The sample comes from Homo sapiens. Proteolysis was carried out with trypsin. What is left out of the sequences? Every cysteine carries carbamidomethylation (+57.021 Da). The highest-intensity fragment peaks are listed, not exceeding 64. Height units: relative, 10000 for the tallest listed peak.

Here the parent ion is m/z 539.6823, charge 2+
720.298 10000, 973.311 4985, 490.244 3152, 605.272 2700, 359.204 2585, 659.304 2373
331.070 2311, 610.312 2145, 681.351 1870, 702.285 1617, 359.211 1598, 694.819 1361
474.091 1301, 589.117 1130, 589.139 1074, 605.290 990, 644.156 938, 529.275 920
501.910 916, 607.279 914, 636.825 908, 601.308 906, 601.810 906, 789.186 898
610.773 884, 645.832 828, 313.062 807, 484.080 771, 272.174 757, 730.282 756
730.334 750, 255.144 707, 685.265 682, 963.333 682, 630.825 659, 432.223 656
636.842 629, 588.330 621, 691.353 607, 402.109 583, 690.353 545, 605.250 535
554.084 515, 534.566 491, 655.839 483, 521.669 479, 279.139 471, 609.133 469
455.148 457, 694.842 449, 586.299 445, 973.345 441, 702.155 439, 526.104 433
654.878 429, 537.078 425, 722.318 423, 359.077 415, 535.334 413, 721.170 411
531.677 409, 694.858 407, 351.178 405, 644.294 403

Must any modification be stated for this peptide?
Yes. Reportable: phosphorylation on Y2.

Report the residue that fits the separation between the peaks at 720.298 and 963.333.
Subtraction gives 243.035, which matches the residue mass of tyrosine (Y) with phosphorylation (243.030).

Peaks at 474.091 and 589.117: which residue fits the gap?
The spacing of 115.026 matches aspartate (D), whose residue mass is 115.027.

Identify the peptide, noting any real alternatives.
DY(ph)DDMSPR
Estimated probability: 0.99

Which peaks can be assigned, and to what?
{"272.174": "y2 +PR", "359.204": "y3 +S", "490.244": "y4 +M", "605.272": "y5 +D", "720.298": "y6 +D", "963.333": "y7 +Y(ph)", "474.091": "b3 +DY(ph)D", "589.117": "b4 +D", "255.144": "y2-17", "702.285": "y6-18", "702.155": "b5-18", "789.186": "b6-18", "331.070": "a2"}

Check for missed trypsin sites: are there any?
Zero missed sites.

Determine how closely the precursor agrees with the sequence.
The error is +2.4 ppm, given a calculated m/z of 539.6810.

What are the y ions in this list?
y2, y3, y4, y5, y6 and y7.

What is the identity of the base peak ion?
The peak at m/z 720.298 comes from y6, that is, the last 6 residues (DDMSPR), charge 1+.